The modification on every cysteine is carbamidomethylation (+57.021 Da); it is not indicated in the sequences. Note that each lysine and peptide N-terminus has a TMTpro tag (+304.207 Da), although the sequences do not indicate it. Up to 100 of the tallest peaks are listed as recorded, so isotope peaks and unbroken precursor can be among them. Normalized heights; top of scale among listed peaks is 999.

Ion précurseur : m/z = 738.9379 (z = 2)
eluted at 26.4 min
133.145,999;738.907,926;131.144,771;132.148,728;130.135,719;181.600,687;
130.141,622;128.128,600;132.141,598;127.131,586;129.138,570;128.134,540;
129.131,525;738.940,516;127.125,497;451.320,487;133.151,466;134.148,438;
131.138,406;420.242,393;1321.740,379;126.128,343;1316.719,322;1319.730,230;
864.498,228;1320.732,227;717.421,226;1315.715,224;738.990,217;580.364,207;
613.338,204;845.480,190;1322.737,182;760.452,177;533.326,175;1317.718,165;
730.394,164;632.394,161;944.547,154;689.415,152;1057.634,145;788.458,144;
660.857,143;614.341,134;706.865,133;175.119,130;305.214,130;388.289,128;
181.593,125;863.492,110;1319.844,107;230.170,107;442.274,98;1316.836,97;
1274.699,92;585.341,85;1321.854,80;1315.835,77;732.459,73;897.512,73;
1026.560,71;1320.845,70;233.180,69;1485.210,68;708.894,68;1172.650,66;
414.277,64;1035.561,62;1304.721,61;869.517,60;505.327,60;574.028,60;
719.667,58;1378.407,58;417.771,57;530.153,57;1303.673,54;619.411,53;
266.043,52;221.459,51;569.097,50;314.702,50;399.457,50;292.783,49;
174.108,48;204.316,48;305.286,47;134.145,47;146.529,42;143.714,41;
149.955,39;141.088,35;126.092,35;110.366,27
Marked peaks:
* 451.320 = y1
* 580.364 = y2
* 717.421 = y3
* 788.458 = y4
* 845.480 = y5
* 944.547 = y6
* 1057.634 = y7
* 420.242 = b1
* 533.326 = b2
* 632.394 = b3
* 689.415 = b4
* 760.452 = b5
* 897.512 = b6
* 1026.560 = b7
* 505.327 = a2
* 732.459 = a5
* 869.517 = a6
* 738.940 = precursor 2+
* 305.214 = whole tag
* 126.128 = tag reporter
* 127.125 = tag reporter
* 127.131 = tag reporter
* 128.128 = tag reporter
* 128.134 = tag reporter
* 129.131 = tag reporter
* 129.138 = tag reporter
* 130.135 = tag reporter
* 130.141 = tag reporter
* 131.138 = tag reporter
* 131.144 = tag reporter
* 132.141 = tag reporter
* 132.148 = tag reporter
* 133.145 = tag reporter
* 133.151 = tag reporter
* 134.145 = tag reporter
* 134.148 = tag reporter
Match: DIVGAHEK, probability 99%
Modifications: only the fixed ones
Cleavages seen: 7 of 7
Protein: Kynureninase (Kynu, Q9CXF0)
Position in protein: 122-129

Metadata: Biological source: Mus musculus. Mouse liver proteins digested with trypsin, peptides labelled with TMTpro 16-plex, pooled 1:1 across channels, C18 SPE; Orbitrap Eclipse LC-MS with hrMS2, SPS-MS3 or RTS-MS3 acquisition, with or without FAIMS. Enzymatic digestion was performed using trypsin. The instrument in this experiment was Orbitrap Eclipse; ions were fragmented by HCD.